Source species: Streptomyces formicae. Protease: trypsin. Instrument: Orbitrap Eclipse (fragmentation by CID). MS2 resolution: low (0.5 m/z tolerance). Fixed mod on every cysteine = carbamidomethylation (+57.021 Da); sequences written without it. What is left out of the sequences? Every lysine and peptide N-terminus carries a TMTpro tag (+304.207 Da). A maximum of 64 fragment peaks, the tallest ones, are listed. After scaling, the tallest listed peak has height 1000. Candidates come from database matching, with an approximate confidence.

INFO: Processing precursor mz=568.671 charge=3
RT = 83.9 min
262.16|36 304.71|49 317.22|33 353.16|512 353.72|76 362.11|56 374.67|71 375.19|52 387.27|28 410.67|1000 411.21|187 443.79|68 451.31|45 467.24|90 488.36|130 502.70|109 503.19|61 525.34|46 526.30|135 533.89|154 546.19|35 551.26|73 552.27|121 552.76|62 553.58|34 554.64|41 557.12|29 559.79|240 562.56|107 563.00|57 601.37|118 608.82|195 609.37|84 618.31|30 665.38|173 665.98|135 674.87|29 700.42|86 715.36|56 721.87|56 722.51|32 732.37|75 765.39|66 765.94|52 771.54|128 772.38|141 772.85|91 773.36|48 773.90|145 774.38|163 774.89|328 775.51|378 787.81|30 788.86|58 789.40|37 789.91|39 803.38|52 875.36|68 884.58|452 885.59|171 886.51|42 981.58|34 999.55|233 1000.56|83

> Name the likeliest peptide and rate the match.
REDDIAVLLLSR
Posterior probability: 99%

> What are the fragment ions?
262.16 → y2
353.16 → b3(2+)
375.19 → y3
410.67 → b4(2+)
467.24 → b5(2+)
488.36 → y4
502.70 → b6(2+)
552.27 → b7(2+)
601.37 → y5
608.82 → b8(2+)
665.38 → b9(2+)
700.42 → y6
765.39 → b11(2+)
771.54 → y7
803.38 → b4-NH3
884.58 → y8
885.59 → y8 isotope
981.58 → y9-H2O
999.55 → y9
1000.56 → y9 isotope